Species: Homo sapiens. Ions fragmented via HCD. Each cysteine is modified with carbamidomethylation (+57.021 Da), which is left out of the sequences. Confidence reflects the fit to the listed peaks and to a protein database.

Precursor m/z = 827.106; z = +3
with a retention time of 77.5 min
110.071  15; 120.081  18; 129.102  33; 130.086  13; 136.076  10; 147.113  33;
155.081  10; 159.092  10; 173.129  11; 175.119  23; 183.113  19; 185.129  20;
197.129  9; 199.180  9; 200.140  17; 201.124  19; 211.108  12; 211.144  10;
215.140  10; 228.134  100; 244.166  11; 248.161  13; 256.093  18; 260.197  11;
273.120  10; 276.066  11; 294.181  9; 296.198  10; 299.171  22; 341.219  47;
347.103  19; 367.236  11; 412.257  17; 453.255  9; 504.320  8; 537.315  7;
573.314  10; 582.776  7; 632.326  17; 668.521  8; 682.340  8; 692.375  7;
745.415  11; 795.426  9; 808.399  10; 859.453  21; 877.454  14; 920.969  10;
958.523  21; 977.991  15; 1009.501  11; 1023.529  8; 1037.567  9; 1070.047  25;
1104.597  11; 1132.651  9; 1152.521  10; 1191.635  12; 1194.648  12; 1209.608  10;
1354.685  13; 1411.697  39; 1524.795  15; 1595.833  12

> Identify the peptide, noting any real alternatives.
LNLALNSASAIGCHVVNIGAEDLK
Certainty: very high, 99%
Other possibilities: nothing close

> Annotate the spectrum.
immonium H = 110.071, y1-H2O = 129.102, y1-NH3 = 130.086, y1 = 147.113, internal-LA = 185.129, a2 = 200.140, b2-NH3 = 211.108, b2 = 228.134, y2 = 260.197, internal-NSA = 273.120, internal-NLA = 299.171, b3 = 341.219, b4 = 412.257, y6 = 632.326, y7 = 745.415, y8 = 859.453, y17++ = 877.454, y18++ = 920.969, y9 = 958.523, y19++ = 977.991, y21++ = 1070.047, y11 = 1194.648, y12 = 1354.685, y13 = 1411.697, y14 = 1524.795, y15 = 1595.833